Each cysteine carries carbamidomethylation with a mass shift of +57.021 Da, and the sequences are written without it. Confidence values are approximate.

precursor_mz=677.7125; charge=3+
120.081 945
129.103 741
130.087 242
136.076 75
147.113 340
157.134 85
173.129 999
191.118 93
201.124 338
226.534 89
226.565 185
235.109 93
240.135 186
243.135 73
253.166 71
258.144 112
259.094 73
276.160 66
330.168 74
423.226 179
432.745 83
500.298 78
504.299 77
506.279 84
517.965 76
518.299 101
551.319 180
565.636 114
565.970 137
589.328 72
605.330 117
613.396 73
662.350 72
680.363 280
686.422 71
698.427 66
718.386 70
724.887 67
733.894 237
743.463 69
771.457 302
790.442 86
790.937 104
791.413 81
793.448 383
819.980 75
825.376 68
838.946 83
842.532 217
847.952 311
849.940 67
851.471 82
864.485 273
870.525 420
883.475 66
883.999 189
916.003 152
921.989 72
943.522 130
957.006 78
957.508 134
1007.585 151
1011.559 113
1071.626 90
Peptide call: SLEELM[Oxidation]KIKEQALQNIK, 90%
Mods: oxidation on M6
Elemental formula: C88H155N23O29S
Calculated monoisotopic mass: 2030.1082 Da
Precursor error: +3.7 ppm
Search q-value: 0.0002
Source protein: Ferredoxin (Ferpe_1120, H9UCH8)
Protein positions: 6-22
Taxon: Fervidobacterium pennivorans
Observed mass: 2030.116 Da
Residues the ladder does not order: S1-L2, E4-I8, E10-Q11, A12-I16
Ions assigned:
m/z 129.10: y1-H2O
m/z 130.09: y1-NH3
m/z 147.11: y1
m/z 173.13: a2
m/z 201.12: b2
m/z 330.17: b3
m/z 686.42: y6
m/z 916.00: y15²⁺
m/z 943.52: y8
m/z 1071.63: y9

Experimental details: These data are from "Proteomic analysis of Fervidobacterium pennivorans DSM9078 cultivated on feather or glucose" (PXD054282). Organism: Fervidobacterium pennivorans DSM 9078. Sample details: strain: DSM 9078; genome: CP003260. Enzymatic digestion was performed using trypsin. Tandem mass spectra were obtained on Orbitrap Exploris 480.